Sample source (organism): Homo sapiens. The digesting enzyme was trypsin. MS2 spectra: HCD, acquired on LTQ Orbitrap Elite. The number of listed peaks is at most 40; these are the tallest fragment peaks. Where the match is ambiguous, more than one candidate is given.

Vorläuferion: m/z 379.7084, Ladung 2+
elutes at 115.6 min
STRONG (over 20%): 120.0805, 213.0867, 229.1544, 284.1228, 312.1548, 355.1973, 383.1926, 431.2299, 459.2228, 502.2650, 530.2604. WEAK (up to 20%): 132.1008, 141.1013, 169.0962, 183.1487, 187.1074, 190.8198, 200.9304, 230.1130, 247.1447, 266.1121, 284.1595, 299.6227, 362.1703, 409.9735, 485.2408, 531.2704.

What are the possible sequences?
APDVFPI, 98%

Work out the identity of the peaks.
120.0805 -> imm. F, 132.1008 -> y1, 141.1013 -> a2, 169.0962 -> b2, 213.0867 -> internal PD, 229.1544 -> y2, 247.1447 -> internal VF, 266.1121 -> b3-H2O, 284.1228 -> b3, 312.1548 -> internal PDV, 355.1973 -> a4, 362.1703 -> internal DVF, 383.1926 -> b4, 459.2228 -> internal PDVF, 502.2650 -> a5, 530.2604 -> b5

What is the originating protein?
Immunoglobulin delta heavy chain (P0DOX3), residues 134 to 140; the same sequence is also encoded elsewhere (other genes: 1).

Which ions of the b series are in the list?
b2, b3, b4 and b5.